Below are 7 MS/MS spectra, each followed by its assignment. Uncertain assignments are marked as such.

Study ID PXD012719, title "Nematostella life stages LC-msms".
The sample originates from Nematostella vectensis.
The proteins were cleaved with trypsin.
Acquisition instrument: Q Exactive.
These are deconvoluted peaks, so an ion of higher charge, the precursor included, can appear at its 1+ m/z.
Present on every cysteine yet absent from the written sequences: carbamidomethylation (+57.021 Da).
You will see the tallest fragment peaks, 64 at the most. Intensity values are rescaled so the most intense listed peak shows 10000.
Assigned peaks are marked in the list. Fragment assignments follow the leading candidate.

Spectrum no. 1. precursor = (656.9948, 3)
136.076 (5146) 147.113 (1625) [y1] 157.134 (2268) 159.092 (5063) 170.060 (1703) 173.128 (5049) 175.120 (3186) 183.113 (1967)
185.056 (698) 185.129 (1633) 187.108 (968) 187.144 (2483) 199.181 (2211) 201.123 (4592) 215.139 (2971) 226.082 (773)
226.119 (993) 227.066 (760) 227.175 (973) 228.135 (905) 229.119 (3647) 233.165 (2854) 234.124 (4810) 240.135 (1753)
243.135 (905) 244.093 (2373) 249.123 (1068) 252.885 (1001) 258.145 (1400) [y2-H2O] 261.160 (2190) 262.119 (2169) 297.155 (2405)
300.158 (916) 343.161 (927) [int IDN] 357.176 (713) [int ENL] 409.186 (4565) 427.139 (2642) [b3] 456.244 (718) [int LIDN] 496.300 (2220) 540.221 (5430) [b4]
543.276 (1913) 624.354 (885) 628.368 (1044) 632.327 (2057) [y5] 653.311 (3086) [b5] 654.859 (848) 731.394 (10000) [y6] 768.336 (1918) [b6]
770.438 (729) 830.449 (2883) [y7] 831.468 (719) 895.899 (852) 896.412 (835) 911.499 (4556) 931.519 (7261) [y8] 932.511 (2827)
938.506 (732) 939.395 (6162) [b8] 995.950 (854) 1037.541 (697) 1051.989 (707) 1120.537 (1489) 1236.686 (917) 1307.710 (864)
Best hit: [Carbamyl]-MHDLIDNGVTVVENLEK
Chance of being right: 85%
Other candidates: something unlisted (15%)
Protein match: Syntaxin binding protein 1 (NEMVEDRAFT_v1g98056, A7RYS1)
Location: 17-33
Neutral mass: 1967.963 Da

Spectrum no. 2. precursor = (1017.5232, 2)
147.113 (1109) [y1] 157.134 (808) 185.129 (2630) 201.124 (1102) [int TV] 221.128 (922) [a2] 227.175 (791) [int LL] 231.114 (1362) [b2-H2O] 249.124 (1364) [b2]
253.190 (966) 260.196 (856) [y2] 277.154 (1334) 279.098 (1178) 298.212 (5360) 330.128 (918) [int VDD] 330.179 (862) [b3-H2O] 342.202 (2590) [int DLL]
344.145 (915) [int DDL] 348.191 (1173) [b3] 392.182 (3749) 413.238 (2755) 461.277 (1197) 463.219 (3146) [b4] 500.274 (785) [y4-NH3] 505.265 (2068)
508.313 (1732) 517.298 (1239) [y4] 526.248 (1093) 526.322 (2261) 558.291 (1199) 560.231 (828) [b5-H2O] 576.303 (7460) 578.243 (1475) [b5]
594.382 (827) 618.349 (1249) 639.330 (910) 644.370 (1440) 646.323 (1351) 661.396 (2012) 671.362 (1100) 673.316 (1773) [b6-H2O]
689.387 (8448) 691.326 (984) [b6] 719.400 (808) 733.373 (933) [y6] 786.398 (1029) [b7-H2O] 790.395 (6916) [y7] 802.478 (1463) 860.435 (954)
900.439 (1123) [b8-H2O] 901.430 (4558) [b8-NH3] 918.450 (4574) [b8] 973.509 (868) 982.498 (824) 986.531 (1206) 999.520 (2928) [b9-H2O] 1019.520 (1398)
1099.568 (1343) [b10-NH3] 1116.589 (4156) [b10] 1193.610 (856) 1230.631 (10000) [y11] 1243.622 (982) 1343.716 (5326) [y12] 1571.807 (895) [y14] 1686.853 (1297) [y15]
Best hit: FTVDDLLNVVQGSEQEIK
Chance of being right: 75%
Other candidates: something unlisted (25%)
Neutral mass: 2033.032 Da

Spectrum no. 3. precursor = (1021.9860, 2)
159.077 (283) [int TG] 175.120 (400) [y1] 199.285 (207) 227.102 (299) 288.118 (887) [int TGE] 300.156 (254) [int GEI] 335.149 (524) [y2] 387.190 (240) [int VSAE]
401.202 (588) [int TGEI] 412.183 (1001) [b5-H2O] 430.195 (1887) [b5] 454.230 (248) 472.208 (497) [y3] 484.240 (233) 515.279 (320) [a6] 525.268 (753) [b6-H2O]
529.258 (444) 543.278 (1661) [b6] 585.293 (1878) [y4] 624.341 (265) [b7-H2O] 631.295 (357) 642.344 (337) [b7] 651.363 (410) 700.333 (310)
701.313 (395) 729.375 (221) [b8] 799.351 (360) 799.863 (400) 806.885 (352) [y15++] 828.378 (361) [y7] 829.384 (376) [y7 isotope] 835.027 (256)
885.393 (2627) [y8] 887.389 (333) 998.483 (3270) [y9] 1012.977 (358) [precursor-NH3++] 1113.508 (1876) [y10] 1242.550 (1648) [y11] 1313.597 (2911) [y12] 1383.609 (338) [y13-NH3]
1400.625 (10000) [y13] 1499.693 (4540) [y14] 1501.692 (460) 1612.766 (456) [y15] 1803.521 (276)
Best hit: AATGEIVSAEDLGGADLHCR via the M+1 peak
Chance of being right: 99%
Protein match: methylcrotonoyl-CoA carboxylase (NEMVEDRAFT_v1g204823, A7S0B5)
Location: 201-220
Neutral mass: 2041.957 Da (M+1 peak)

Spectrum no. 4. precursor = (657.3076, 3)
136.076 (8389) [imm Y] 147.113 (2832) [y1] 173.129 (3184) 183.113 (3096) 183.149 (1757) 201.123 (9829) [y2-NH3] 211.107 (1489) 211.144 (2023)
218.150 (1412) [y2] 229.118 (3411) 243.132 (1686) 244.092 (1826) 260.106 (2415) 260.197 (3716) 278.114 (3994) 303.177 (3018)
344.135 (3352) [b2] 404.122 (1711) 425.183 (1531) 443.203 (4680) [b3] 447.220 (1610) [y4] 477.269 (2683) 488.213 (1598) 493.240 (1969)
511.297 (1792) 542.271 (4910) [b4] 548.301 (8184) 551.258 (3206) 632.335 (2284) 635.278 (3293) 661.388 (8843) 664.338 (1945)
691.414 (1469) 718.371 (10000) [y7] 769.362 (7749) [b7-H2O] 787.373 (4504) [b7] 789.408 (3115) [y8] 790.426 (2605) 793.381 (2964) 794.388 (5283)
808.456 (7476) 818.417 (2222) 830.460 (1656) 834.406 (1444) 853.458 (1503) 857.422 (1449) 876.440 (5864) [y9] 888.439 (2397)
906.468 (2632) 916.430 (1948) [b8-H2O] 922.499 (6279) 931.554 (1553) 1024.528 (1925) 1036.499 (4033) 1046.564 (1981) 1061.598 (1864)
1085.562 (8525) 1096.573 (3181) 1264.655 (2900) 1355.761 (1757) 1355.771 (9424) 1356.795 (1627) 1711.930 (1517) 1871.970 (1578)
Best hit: [Carbamyl]-YHVVSGTFCSAGLTDNAK
Chance of being right: 85%
Other candidates: something unlisted (15%)
Protein match: FAS1 domain-containing protein (NEMVEDRAFT_v1g170371, A7SGF7)
Location: 180-197
Neutral mass: 1968.901 Da

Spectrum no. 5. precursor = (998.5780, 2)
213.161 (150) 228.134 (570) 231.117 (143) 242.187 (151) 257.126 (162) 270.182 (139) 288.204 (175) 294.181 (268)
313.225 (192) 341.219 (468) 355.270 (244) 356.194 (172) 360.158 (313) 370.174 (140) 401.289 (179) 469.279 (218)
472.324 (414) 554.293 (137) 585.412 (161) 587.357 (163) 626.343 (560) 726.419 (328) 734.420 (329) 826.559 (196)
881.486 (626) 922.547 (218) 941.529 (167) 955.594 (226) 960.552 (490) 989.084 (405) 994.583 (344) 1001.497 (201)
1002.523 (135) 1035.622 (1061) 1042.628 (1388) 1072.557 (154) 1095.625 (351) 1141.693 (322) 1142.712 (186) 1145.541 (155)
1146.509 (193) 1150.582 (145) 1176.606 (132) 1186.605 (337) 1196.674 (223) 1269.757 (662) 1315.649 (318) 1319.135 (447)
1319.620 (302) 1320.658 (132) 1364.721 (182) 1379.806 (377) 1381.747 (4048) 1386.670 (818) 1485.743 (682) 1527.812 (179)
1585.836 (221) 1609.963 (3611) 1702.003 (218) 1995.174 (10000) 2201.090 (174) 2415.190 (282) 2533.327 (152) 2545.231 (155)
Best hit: not identified
Neutral mass: 1995.141 Da

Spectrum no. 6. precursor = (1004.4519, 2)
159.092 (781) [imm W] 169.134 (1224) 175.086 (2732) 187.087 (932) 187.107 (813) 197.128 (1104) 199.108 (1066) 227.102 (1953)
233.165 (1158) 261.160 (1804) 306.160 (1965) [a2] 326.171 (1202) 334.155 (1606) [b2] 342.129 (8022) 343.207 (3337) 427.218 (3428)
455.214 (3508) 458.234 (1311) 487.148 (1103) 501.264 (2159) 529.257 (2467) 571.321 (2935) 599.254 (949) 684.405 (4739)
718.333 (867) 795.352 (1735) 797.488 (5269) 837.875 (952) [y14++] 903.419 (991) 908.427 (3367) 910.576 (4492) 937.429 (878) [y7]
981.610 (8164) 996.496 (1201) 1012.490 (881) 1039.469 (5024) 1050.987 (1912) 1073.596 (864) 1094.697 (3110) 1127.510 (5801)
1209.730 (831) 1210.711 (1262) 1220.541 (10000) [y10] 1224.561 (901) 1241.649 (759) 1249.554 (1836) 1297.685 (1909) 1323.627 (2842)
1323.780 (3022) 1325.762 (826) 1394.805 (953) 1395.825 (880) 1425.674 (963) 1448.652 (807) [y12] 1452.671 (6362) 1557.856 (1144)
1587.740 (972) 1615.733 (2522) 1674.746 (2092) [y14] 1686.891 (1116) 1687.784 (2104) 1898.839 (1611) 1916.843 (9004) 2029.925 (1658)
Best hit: FWPEDIPADLCTHLMY
Chance of being right: 60%
Other candidates: something unlisted (40%)
Neutral mass: 2006.889 Da

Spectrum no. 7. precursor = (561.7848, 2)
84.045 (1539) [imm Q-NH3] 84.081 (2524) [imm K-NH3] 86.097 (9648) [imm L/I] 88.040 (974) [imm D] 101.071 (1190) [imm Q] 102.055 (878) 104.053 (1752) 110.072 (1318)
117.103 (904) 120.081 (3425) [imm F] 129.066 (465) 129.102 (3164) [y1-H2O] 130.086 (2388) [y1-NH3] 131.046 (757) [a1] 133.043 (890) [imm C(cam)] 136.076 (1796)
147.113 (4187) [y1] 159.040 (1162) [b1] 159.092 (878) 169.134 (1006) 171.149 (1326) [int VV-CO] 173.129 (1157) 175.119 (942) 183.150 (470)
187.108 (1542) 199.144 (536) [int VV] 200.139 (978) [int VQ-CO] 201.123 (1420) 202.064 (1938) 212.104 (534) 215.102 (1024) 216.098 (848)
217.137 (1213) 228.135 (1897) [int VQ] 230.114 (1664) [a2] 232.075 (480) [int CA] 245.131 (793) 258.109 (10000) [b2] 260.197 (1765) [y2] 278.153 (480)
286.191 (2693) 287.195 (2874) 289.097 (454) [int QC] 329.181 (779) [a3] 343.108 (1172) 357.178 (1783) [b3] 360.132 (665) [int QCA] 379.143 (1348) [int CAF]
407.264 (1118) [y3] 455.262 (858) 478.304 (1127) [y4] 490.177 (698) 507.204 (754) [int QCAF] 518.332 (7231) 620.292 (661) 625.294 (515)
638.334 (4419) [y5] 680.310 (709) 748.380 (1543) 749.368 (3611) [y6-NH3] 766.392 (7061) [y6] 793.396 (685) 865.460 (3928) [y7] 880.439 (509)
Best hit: [Carbamyl]-DVVQCAFIK
Chance of being right: 85%
Other candidates: something unlisted (15%)
Neutral mass: 1121.555 Da